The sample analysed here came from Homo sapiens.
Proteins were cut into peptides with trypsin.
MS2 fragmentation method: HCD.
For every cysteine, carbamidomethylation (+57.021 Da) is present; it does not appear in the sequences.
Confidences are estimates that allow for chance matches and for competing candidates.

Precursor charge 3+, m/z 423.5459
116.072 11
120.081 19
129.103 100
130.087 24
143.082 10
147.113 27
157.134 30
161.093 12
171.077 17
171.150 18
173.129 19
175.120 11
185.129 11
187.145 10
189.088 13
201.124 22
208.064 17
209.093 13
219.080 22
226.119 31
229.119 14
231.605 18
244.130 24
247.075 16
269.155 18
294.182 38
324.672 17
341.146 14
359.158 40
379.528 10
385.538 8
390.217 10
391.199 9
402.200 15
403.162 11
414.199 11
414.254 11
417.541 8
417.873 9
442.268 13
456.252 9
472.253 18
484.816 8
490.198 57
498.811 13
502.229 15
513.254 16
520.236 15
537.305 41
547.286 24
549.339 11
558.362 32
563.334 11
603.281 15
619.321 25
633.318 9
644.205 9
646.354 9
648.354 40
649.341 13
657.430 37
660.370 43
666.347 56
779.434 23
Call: DKDMLEDKFK - 0.99
Mods: none
Elemental formula: C55H89N13O19S
Theoretical neutral mass: 1267.6118 Da
Taxon: Homo sapiens
Ions assigned: 129.103 = y1-18, 490.198 = b4, 666.347 = y5, 537.305 = y4, 359.158 = b3, 294.182 = y2, 226.119 = b2-18, 147.113 = y1, 130.087 = y1-17, 244.130 = b2, 779.434 = y6, 120.081 = immonium F, 269.155 = y4^2, 171.077 = b3-18^2, 324.672 = y5-18^2, 513.254 = y8^2, 603.281 = b5, 341.146 = b3-18, 390.217 = y6^2, 391.199 = int DKF, 417.873 = precursor-17^3, 417.541 = precursor-18^3